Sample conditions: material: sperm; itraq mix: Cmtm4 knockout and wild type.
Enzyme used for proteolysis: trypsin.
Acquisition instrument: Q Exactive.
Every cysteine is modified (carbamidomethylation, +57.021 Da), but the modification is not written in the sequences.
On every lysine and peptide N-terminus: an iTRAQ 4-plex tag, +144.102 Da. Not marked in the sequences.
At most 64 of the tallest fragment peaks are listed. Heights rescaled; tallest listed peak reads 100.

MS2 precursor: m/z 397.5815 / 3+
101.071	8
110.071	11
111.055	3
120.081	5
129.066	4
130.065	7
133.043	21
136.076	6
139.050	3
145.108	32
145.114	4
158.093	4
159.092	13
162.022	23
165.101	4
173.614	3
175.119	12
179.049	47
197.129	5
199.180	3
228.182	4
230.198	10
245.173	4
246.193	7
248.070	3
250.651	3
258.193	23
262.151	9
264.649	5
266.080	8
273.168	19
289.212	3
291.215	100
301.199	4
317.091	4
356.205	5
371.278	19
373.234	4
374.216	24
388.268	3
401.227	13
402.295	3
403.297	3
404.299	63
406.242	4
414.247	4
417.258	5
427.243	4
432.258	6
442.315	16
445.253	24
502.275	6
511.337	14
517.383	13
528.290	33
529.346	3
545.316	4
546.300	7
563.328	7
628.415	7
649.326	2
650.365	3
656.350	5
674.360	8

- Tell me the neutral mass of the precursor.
  1189.723 Da, where the mass equals 3 times (m/z − 1.00728).

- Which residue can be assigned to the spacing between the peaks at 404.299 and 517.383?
  The residue matching the gap of 113.084 is leucine or isoleucine (L/I), residue mass 113.084.

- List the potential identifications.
  QTATQLLK (almost certain)

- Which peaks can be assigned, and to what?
  - 101.071: immonium Q
- 145.108: tag ion
- 245.173: a1
- 273.168: b1
- 291.215: y1
- 356.205: b2-H2O
- 374.216: b2
- 404.299: y2
- 417.258: a3
- 427.243: b3-H2O
- 445.253: b3
- 517.383: y3
- 528.290: b4-H2O
- 546.300: b4
- 628.415: y4-NH3
- 656.350: b5-H2O
- 674.360: b5

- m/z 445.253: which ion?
  Assignment for m/z 445.253: b3, i.e. the first 3 residues (QTA), charge 1+.

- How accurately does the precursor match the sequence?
  Theoretical m/z 397.5831; mass error -4.0 ppm.